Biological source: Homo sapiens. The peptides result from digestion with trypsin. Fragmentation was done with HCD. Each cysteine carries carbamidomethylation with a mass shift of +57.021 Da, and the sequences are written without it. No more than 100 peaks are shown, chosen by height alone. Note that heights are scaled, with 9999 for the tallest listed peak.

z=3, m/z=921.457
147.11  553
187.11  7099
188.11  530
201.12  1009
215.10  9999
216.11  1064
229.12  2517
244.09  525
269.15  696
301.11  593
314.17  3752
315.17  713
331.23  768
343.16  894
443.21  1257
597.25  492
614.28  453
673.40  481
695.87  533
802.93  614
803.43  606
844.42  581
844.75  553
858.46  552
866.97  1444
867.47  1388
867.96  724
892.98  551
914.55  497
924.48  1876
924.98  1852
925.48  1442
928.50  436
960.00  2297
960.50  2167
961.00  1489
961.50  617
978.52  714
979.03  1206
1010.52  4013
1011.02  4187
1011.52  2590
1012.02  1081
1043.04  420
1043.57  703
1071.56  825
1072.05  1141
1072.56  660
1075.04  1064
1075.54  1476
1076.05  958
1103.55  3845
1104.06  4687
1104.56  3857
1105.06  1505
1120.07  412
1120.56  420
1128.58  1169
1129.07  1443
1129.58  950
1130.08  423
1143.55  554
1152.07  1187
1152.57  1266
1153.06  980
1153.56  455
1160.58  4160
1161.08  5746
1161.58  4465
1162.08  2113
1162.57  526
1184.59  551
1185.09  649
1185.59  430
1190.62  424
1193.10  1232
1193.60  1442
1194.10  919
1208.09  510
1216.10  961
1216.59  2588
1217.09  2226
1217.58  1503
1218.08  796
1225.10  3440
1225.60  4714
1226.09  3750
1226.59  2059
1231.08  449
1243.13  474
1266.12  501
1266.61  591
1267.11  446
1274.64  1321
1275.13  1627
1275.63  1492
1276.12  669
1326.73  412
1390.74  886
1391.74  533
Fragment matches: {"147.11": "y1", "331.23": "y3", "673.40": "y6", "914.55": "y8", "1190.62": "y10", "1390.74": "y12", "695.87": "y12^2", "802.93": "y14^2", "866.97": "y15^2", "924.48": "y16^2", "960.00": "y17^2", "1010.52": "y18^2", "1075.04": "y19^2", "1103.55": "y20^2", "1160.58": "y21^2", "1225.10": "y22^2", "1274.64": "y23^2", "215.10": "b2", "314.17": "b3", "443.21": "b4", "614.28": "b6", "858.46": "y15-NH3^2", "978.52": "y18-CH4SO^2", "1043.04": "y19-CH4SO^2", "1071.56": "y20-CH4SO^2", "1128.58": "y21-CH4SO^2", "1193.10": "y22-CH4SO^2", "1216.10": "y22-H2O^2", "1216.59": "y22-NH3^2", "1266.12": "y23-NH3^2", "597.25": "b6-NH3", "187.11": "a2", "201.12": "LS internal", "229.12": "VE internal", "244.09": "EN internal", "301.11": "ENG internal", "343.16": "VEN internal", "188.11": "a2 M+1", "216.11": "b2 M+1", "315.17": "b3 M+1", "803.43": "y14^2 M+1", "867.47": "y15^2 M+1", "867.96": "y15^2 M+2", "924.98": "y16^2 M+1", "925.48": "y16^2 M+2", "960.50": "y17^2 M+1", "961.00": "y17^2 M+2", "961.50": "y17^2 M+3", "979.03": "y18-CH4SO^2 M+1", "1011.02": "y18^2 M+1", "1011.52": "y18^2 M+2", "1012.02": "y18^2 M+3", "1072.05": "y20-CH4SO^2 M+1", "1072.56": "y20-CH4SO^2 M+2", "1075.54": "y19^2 M+1", "1076.05": "y19^2 M+2", "1104.06": "y20^2 M+1", "1104.56": "y20^2 M+2", "1105.06": "y20^2 M+3", "1129.07": "y21-CH4SO^2 M+1", "1129.58": "y21-CH4SO^2 M+2", "1130.08": "y21-CH4SO^2 M+3", "1161.08": "y21^2 M+1", "1161.58": "y21^2 M+2", "1162.08": "y21^2 M+3", "1193.60": "y22-CH4SO^2 M+1", "1194.10": "y22-CH4SO^2 M+2", "1217.09": "y22-NH3^2 M+1", "1217.58": "y22-NH3^2 M+2", "1218.08": "y22-NH3^2 M+3", "1225.60": "y22^2 M+1", "1226.09": "y22^2 M+2", "1226.59": "y22^2 M+3", "1266.61": "y23-NH3^2 M+1", "1267.11": "y23-NH3^2 M+2", "1275.13": "y23^2 M+1", "1275.63": "y23^2 M+2", "1391.74": "y12 M+1"}
Best candidate: DVVENGETADQTLSLM[+15.9949]EQLRGEALK
Estimated confidence: almost certain, 99%
Next best: none close
Modifications: oxidation on M16
Elemental formula: C114H192N32O45S
Theoretical neutral mass: 2761.3440 Da
Explained intensity: 91%
Backbone bonds with an ion: 16 of 24
Organism: Homo sapiens